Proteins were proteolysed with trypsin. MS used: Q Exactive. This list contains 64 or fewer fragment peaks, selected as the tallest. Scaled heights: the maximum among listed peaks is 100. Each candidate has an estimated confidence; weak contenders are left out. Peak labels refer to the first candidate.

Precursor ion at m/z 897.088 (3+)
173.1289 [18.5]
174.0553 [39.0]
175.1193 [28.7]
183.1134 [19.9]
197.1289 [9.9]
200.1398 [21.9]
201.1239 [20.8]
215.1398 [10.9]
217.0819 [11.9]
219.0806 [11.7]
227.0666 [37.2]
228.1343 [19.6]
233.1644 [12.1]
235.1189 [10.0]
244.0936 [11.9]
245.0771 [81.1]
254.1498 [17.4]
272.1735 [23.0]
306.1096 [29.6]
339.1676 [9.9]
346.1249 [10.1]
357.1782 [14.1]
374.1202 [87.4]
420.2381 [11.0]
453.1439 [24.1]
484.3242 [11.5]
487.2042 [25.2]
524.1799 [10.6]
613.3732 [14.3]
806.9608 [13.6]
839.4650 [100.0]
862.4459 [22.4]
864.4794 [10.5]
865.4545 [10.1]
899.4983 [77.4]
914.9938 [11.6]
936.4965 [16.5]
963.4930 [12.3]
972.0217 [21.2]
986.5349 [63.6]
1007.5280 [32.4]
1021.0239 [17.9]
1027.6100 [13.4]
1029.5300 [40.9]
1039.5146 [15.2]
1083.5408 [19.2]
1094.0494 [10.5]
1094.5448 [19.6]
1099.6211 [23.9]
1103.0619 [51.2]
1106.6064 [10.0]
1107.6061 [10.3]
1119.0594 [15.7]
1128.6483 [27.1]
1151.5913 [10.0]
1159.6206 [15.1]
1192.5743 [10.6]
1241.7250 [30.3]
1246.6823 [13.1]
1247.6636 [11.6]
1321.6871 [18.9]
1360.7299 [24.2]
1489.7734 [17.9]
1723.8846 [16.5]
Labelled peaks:
y1	175.1193
y2	272.1735
b2	306.1096
y7^2+	420.2381
b3	453.1439
y4	484.3242
b4	524.1799
y5	613.3732
y7	839.4650
y14^2+	862.4459
y8	986.5349
y17-NH3^2+	1039.5146
y18^2+	1083.5408
y9	1099.6211
y19^2+	1119.0594
y20^2+	1192.5743
y10	1246.6823
y11	1360.7299
y12	1489.7734
y14	1723.8846
First choice: SW(+31.99)M(+15.99)AAQDQPHENFIFPEEVLPR (confidence 0.90)
PTMs: dioxidation on W2 and oxidation on M3; Molecular formula: C120H173N31O38S; Theoretical neutral mass: 2688.2279 Da; Bonds covered: 14 of 21